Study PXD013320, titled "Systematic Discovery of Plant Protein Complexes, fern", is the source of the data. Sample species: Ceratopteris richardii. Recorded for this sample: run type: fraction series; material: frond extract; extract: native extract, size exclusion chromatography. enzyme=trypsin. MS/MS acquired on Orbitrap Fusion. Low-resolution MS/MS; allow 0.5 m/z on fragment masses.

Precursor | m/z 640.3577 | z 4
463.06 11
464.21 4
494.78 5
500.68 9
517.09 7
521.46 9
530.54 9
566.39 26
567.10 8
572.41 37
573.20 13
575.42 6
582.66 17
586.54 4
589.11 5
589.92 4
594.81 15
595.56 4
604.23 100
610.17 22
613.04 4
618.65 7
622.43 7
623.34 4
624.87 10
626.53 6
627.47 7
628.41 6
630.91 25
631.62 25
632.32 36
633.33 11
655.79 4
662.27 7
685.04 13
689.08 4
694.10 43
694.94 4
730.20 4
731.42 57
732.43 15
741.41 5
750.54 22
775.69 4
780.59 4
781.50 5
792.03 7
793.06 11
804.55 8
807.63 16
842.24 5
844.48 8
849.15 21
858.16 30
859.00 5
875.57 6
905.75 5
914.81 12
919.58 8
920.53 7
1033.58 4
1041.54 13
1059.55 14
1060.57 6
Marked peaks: b12+++ (463.06), b15+++ (572.41), y4 (575.42), b16+++ (610.17), y5 (632.32), y5 M+1 (633.33), b12-H2O++ (685.04), b12++ (694.10), y6 (731.42), y6 M+1 (732.43), b13++ (750.54), b14++ (807.63), y7 (844.48), b15-H2O++ (849.15), b15++ (858.16), b16++ (914.81), b9-NH3 or y9-H2O (1041.54), y9 (1059.55), y9 M+1 (1060.57)
Possible peptides:
  TLHIRPPENINTLNTLVGLWEK 0.90
PTMs: none
Calculated mass: 2557.4017 Da
Explained intensity: 47%
Protein match: NmrA-like domain-containing protein (KP509_07G010600, A0A8T2UBW9)
Species: Ceratopteris richardii
Measured neutral mass: 2557.402 Da